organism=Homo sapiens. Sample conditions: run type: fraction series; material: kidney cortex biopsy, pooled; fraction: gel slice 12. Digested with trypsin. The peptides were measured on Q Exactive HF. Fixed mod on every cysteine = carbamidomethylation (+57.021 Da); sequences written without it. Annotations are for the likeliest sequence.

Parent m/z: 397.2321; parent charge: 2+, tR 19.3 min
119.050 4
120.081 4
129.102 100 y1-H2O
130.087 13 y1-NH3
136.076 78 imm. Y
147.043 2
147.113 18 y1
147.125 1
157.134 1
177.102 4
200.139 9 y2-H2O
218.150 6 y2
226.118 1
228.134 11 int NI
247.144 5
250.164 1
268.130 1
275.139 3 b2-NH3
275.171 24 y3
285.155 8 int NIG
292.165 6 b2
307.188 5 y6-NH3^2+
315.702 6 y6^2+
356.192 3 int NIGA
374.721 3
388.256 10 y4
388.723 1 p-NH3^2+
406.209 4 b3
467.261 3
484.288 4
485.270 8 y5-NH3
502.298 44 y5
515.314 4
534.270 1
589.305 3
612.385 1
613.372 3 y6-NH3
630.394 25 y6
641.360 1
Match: YKNIGAK - 0.99
PTMs: none
Calculated monoisotopic mass: 792.4494 Da
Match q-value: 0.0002
From protein: 60 kDa heat shock protein, mitochondrial (HSPD1, P10809)
Residues whose order the peaks leave open: none